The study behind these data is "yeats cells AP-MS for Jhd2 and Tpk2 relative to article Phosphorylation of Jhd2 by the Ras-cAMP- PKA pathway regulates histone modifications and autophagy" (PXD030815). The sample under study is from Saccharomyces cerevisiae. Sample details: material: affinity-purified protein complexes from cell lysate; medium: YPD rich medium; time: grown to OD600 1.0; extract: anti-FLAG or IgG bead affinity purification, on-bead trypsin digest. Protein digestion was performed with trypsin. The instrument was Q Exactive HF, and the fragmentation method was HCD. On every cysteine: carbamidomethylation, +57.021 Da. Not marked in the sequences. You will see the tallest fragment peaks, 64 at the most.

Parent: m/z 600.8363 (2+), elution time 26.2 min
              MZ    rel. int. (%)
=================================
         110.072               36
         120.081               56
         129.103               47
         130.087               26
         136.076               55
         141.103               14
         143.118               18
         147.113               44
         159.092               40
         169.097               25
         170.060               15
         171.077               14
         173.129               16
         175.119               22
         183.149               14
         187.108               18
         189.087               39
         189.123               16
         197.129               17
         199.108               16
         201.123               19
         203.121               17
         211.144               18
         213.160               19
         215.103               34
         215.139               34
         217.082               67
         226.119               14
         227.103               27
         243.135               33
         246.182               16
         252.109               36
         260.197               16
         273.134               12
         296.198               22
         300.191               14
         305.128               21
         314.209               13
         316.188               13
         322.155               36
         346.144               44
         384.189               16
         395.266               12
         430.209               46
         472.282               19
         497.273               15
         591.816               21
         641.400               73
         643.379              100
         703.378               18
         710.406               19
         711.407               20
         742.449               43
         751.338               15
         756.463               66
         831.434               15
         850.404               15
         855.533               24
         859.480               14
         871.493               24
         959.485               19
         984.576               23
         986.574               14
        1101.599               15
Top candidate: VDMVLPNTALK (very strong)
Chemical formula: C53H93N13O16S; Explained intensity: 29%; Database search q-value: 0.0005; Source protein: Fatty acid synthase subunit beta (FAS1, P07149); Taxon: Saccharomyces cerevisiae; Precursor neutral mass: 1199.658 Da; Residues the ladder does not order: P6-A9
Peak labels: 147.113 = y1+ +K; 260.197 = y2+ +L; 643.379 = y6+; 756.463 = y7+ +L; 855.533 = y8+ +V; 986.574 = y9+ +M; 1101.599 = y10+ +D; 215.103 = b2+ +VD; 346.144 = b3+ +M; 129.103 = y1-H2O+; 130.087 = y1-NH3+; 314.209 = y3-NH3+; 187.108 = a2+; 384.189 = PNTA internal; 497.273 = PNTAL internal